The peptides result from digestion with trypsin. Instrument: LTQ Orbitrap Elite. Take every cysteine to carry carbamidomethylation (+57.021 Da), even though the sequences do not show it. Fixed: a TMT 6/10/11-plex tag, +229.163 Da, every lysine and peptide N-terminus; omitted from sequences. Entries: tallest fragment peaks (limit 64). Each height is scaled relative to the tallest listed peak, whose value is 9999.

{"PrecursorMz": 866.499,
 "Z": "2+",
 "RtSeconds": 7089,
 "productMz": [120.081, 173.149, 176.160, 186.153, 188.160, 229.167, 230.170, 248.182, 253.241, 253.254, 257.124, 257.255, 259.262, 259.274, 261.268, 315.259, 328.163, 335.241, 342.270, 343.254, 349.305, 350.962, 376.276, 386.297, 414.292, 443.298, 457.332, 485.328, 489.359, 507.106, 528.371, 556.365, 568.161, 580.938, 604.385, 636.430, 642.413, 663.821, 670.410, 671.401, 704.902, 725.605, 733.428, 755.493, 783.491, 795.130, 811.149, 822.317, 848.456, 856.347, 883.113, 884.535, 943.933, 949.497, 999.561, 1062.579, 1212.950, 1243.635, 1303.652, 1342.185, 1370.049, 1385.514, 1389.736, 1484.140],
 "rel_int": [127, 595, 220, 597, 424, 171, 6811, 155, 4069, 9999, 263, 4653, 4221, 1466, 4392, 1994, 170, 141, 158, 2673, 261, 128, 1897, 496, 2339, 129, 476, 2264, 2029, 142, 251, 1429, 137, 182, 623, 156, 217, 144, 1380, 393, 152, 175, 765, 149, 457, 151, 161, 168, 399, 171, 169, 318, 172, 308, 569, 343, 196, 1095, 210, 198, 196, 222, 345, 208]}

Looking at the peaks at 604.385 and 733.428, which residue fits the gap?
Observed 129.043, residue mass 129.043, matched to glutamate (E).

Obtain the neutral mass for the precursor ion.
The calculation (m/z − 1.00728) × 2 returns 1730.983 Da.

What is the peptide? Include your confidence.
LAAANLTDEDIK, 99%

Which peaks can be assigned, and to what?
whole tag	230.170
internal AAN	257.124
a1	315.259
internal AAAN	328.163
b1	343.254
y1	376.276
a2	386.297
b2	414.292
a3	457.332
b3	485.328
y2	489.359
a4	528.371
b4	556.365
y3	604.385
a5	642.413
b5	670.410
y4	733.428
a6	755.493
b6	783.491
y5	848.456
b7	884.535
y6	949.497
b8	999.561
y7	1062.579
b10	1243.635
y11	1389.736

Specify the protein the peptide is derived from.
DNA replication licensing factor MCM2 (MGAL_10B053818, A0A8B6EC17), residues 439 to 450.

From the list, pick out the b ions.
b1, b2, b3, b4, b5, b6, b7, b8 and b10.